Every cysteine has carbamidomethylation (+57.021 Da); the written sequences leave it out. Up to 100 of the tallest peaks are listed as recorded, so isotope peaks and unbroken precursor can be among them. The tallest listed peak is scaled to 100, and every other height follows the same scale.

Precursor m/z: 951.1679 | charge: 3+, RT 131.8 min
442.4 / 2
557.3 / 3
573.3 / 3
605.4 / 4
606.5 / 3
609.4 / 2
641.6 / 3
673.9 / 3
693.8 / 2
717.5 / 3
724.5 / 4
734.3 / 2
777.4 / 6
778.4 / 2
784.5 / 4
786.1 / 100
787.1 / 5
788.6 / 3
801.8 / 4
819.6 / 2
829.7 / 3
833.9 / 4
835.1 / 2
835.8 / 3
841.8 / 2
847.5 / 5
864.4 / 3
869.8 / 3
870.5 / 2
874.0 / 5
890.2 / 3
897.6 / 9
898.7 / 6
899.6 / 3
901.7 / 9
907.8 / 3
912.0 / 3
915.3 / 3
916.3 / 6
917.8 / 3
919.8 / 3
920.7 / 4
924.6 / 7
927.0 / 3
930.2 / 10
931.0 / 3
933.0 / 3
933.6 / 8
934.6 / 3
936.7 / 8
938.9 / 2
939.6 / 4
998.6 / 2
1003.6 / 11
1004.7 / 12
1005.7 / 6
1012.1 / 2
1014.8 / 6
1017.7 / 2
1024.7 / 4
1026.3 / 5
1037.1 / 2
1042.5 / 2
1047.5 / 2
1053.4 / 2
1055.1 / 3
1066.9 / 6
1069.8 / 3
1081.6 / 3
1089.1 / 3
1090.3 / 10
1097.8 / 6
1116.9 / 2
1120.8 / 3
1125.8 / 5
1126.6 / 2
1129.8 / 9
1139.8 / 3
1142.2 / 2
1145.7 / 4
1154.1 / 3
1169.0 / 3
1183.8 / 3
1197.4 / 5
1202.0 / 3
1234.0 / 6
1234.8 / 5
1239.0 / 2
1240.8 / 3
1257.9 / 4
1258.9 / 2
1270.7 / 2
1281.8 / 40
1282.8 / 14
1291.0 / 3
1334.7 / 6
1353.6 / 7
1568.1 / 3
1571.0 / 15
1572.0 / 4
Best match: AISLCQKPNLGVPSEQDINDVIEAIK - very high
Monoisotopic mass: 2850.4797 Da; Intensity explained: 41%; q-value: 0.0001; Protein match: Alpha-acetolactate synthase (alsS, A0A0H3KI69); Protein's organism: Staphylococcus aureus
Fragment ions:
* 786.1 = y14^2
* 901.7 = y8
* 920.7 = y17^2
* 1014.8 = y9
* 1026.3 = y19^2
* 1090.3 = y20^2
* 1125.8 = b10
* 1126.6 = b10+i
* 1129.8 = y10
* 1257.9 = y11
* 1258.9 = y11+i
* 1281.8 = b12
* 1282.8 = b12+i
* 1571.0 = y14
* 1572.0 = y14+i

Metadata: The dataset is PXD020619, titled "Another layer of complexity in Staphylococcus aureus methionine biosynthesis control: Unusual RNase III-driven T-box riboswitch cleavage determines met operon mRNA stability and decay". Sample species: Staphylococcus aureus subsp. aureus str. Newman. Glass-bead lysis, TCEP reduction, iodoacetamide alkylation, tryptic in-solution digest, C18 ZipTip desalting; nanoLC (20 cm C18, 180 min acetonitrile gradient) on Orbitrap Elite/Velos Pro, full scan at 60,000 resolution, top-20 CID MS/MS in ion trap. Enzyme used for proteolysis: trypsin. Fragmentation was carried out by CID. Fragment m/z values are accurate only to about 0.5.